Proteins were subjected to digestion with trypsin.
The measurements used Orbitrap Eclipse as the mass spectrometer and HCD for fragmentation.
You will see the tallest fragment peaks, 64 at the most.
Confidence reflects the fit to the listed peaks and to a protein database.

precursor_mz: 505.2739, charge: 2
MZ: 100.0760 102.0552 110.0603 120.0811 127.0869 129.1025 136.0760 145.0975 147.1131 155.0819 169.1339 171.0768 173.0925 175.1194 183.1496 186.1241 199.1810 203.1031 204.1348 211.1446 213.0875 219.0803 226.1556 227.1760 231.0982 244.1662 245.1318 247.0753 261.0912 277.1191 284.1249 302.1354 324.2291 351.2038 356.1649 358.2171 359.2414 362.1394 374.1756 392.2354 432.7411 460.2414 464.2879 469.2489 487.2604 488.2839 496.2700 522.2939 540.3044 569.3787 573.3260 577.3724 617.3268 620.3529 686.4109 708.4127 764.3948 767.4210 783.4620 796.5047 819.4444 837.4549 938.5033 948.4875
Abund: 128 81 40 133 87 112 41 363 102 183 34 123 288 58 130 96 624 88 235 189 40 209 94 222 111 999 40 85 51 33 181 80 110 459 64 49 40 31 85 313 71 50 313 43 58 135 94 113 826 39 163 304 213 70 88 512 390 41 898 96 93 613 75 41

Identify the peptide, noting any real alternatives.
* ATEMLLFGK	very high, 99%

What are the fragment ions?
102.0552 [immonium E], 120.0811 [immonium F], 129.1025 [y1-H2O], 145.0975 [a2], 147.1131 [y1], 155.0819 [b2-H2O], 173.0925 [b2], 186.1241 [y2-H2O], 204.1348 [y2], 284.1249 [b3-H2O], 302.1354 [b3], 351.2038 [y3], 356.1649 [internal EML-H2O], 358.2171 [internal MLL], 362.1394 [internal TEM], 374.1756 [internal EML], 464.2879 [y4], 487.2604 [internal EMLL], 496.2700 [precursor-H2O++], 577.3724 [y5], 708.4127 [y6], 819.4444 [y7-H2O], 837.4549 [y7], 938.5033 [y8]
Likely co-fragmented peptide: IIPLLTDPK/2 at m/z 505.32, with 227.1760 [b2], 244.1662 [y2], 324.2291 [b3], 460.2414 [y4], 573.3260 [y5], 686.4109 [y6], 783.4620 [y7]